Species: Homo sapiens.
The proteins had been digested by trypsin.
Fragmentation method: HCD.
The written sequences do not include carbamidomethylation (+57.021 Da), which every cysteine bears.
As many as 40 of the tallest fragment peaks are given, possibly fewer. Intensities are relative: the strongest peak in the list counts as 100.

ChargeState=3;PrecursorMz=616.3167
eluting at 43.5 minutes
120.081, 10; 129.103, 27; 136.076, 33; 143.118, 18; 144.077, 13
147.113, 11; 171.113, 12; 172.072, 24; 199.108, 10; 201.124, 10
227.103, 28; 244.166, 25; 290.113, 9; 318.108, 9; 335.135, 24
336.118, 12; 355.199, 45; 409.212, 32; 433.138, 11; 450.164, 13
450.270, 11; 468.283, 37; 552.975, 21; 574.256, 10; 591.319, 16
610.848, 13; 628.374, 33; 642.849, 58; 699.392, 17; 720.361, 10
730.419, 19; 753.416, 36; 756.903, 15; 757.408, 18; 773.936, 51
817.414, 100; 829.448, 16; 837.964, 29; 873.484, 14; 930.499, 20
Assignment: NGYDLPEKLPESLM[+15.9949]PK
Estimated confidence: 0.99
Modified residues: oxidation on M14
Theoretical neutral mass: 1845.9183 Da
Error: +5.4 ppm
Bonds covered: 10 of 15
From protein: RalBP1-associated Eps domain-containing protein 1 (REPS1, Q96D71)
Location: 355-370
Fragment annotation: y1 147.113, y2 244.166, y5 591.319, y6 720.361, y7 817.414, y7++ 409.212, y8 930.499, y11++ 642.849, y12++ 699.392, y13++ 756.903, b2 172.072, b3 335.135, b4 450.164, y1-H2O 129.103, y7-CH4SO 753.416, y11-CH4SO++ 610.848, b3-NH3 318.108, b4-NH3 433.138, a2 144.077, internal PE-CO 199.108, internal SL 201.124, internal PE 227.103, internal GYD 336.118, internal PEK 355.199, internal LPEK 468.283, internal PESLM[+15.9949] 574.256, Y immonium 136.076, y13++ iso1 757.408